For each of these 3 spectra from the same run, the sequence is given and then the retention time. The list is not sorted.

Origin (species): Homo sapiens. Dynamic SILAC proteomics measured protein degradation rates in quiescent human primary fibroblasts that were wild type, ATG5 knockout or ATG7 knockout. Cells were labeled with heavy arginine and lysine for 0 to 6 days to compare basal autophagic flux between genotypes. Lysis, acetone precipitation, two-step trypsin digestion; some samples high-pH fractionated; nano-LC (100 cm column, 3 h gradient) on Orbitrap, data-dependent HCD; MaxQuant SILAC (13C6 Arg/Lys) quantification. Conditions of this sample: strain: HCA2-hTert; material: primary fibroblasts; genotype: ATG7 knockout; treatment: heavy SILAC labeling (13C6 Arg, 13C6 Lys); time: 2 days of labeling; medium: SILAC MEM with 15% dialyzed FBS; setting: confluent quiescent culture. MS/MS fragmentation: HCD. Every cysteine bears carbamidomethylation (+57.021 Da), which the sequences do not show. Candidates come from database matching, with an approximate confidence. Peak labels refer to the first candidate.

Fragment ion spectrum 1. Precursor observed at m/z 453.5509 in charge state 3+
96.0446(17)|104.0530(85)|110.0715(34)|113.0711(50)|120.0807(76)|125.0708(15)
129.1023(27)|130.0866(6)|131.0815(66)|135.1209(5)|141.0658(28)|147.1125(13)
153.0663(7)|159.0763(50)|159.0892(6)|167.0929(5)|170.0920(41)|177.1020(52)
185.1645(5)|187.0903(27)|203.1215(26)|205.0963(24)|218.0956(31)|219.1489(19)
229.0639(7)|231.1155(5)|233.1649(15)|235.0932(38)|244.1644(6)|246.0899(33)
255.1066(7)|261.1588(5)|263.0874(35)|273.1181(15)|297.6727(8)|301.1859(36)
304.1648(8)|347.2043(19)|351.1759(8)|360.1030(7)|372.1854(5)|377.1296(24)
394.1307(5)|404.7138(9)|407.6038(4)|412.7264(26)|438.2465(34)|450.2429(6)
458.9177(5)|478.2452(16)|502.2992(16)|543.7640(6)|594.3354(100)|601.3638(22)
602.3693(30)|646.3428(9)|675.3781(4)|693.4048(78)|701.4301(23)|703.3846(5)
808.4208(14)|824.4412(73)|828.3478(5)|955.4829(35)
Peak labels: y6 at 594.3354, imm M at 104.0530, y7 at 693.4048, y8 at 824.4412, a2 at 131.0815, b2 at 159.0763, int. MM-CO at 235.0932, y3 at 301.1859, y9 at 955.4829, int. MM at 263.0874, imm H at 110.0715, y4 at 438.2465, int. NM at 246.0899, int. NM-CO at 218.0956, b2-H2O at 141.0658, y1-H2O at 129.1023, int. MV-CO at 203.1215, y8++ at 412.7264, int. NMM at 377.1296, y7++ at 347.2043, y9++ at 478.2452, b3 at 273.1181, y1 at 147.1125, int. GVHG at 351.1759, y6++ at 297.6727, b3-H2O at 255.1066, y2 at 244.1644, y1-NH3 at 130.0866, y10++ at 543.7640, int. MMM at 394.1307, int. MV at 231.1155
Putative IDs:
- GTNMMMVGVHGPK (very strong, 99%)
tR = 45.1 min

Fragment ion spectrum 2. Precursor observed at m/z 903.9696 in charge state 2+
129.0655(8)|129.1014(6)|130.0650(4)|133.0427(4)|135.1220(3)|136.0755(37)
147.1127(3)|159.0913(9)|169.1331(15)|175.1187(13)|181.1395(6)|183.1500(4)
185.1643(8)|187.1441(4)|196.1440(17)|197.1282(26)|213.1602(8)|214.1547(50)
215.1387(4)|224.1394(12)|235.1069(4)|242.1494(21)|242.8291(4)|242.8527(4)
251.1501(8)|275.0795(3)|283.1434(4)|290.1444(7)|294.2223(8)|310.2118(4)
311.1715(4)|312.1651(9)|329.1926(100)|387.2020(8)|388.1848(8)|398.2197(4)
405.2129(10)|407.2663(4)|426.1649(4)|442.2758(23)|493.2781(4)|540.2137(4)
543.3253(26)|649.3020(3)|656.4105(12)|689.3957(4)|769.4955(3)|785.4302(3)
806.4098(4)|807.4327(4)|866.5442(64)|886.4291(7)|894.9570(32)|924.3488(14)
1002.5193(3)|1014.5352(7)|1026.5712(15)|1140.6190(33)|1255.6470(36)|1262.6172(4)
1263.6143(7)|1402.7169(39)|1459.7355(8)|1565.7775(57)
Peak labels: y3 at 329.1926, y8 at 866.5442, y13 at 1565.7775, a2 at 214.1547, y12 at 1402.7169, imm Y at 136.0755, y11 at 1255.6470, y10 at 1140.6190, precursor-H2O++ at 894.9570, y5 at 543.3253, int. LT-H2O at 197.1282, y4 at 442.2758, b2 at 242.1494, y9 at 1026.5712, b7-NH3 at 924.3488, y1 at 175.1187, y6 at 656.4105, b2-H2O at 224.1394, b3 at 405.2129, y3-NH3 at 312.1651, b3-H2O at 387.2020, b3-NH3 at 388.1848, int. LT at 215.1387, int. LT-CO at 187.1441, imm C(cam) at 133.0427, int. YFD at 426.1649, int. NC at 275.0795, y7 at 769.4955, b5-H2O at 649.3020
Putative IDs:
- QIYFDNCPLLTIPGR (very strong, 99%)
tR = 68.8 min

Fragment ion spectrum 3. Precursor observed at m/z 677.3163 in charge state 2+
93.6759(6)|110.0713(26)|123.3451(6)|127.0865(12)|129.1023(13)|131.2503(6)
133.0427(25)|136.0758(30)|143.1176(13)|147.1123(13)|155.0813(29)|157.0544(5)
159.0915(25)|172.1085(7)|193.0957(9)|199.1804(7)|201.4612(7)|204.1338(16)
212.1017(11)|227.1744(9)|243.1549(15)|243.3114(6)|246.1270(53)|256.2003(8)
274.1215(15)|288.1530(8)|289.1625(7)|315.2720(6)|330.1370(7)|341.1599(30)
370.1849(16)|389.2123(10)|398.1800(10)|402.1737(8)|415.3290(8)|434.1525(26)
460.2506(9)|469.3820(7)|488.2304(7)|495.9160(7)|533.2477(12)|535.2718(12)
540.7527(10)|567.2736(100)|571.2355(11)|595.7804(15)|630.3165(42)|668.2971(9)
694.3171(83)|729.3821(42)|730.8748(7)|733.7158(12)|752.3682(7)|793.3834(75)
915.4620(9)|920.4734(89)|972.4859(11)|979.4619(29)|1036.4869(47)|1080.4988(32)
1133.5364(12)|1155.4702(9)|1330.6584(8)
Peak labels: y11++ at 567.2736, y7 at 694.3171, y8 at 793.3834, y10 at 1036.4869, y7-CH4SO at 630.3165, y8-CH4SO at 729.3821, imm Y at 136.0758, int. PGW at 341.1599, y9 at 979.4619, imm W at 159.0915, y2 at 204.1338, y12++ at 595.7804, y1-H2O at 129.1023, y1 at 147.1123, y11-CH4SO++ at 535.2718, y11 at 1133.5364, int. GPG at 212.1017, y10-CH4SO at 972.4859, y4 at 389.2123, int. GPGW at 398.1800, y9-CH4SO at 915.4620, a2 at 193.0957, y5 at 460.2506
Putative IDs:
- YGPGWVSM(ox)ANAGK (very strong, 99%)
tR = 45.6 min